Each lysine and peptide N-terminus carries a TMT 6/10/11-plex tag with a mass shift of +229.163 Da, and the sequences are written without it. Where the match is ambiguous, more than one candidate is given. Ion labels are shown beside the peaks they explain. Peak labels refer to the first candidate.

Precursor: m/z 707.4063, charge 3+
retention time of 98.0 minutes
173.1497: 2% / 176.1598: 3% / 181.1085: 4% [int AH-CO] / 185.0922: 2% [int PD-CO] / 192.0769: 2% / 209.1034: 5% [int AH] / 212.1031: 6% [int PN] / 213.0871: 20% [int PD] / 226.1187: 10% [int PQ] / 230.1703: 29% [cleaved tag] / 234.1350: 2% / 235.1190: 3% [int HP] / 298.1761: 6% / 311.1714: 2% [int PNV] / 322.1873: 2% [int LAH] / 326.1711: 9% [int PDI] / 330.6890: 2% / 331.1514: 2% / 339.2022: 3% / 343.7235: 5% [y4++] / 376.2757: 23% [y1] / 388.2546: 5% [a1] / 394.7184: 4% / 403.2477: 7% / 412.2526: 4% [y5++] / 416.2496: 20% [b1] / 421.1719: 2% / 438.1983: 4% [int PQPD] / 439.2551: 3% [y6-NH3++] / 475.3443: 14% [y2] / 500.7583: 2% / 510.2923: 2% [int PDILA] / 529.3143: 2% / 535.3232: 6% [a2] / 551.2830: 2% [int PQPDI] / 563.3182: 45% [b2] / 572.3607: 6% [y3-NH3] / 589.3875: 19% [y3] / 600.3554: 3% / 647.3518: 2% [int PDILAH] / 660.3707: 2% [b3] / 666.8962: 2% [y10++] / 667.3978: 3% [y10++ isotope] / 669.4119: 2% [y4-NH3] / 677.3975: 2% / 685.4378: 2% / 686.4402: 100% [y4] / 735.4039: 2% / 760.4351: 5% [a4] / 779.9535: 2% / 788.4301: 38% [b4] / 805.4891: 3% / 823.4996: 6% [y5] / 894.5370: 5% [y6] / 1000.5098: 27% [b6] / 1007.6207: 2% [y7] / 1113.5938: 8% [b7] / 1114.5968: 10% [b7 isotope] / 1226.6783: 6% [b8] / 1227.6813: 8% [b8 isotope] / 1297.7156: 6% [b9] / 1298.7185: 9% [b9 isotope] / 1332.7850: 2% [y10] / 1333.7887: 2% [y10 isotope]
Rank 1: WFPQPDILAHPNVK (confident)
Modified residues: only the fixed ones; Chemical formula: C96[13C]8H156N22[15N]2O23; Intensity explained: 91%; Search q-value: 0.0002; From protein: UDP-glycosyltransferase (Ugt35A1, Q9XYN4); Residues: 354-367; Organism: Drosophila melanogaster; Precursor neutral mass: 2119.197 Da; Residues the ladder does not order: P5-D6

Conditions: This sample is of Drosophila melanogaster origin. Recorded for this sample: run type: fraction series; strain: w1118; material: thorax (skeletal muscle), male; mixed conditions: age 1 week and 8 weeks; fraction: 11. Proteins were proteolysed with trypsin. Instrument: Orbitrap Fusion (fragmentation by HCD).